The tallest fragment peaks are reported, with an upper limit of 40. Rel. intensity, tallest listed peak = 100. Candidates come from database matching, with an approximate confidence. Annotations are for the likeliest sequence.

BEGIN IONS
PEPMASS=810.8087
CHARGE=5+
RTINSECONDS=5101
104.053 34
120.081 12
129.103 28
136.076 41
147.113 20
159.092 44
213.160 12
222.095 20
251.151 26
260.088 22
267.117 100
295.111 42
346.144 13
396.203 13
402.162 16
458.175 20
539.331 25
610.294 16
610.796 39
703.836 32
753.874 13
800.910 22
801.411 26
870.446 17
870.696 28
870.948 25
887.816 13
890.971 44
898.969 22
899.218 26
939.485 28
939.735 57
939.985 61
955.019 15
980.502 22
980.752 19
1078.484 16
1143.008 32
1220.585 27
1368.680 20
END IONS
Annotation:
y1: 147.113
y15++: 890.971
y16++: 955.019
y23+++: 887.816
b2: 295.111
b3: 458.175
y1-H2O: 129.103
a2: 267.117
imm M: 104.053
imm Y: 136.076
Ranked matches:
* MYYISYSHDIDPELATQIKPPEVLENQEKEDLLK picked at isotope +1 | 0.60

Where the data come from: Sample: Homo sapiens. Sample details: material: bladder tissue; method: LC-MS/MS, Q Exactive HF. The peptides result from digestion with trypsin. Fragmentation = HCD.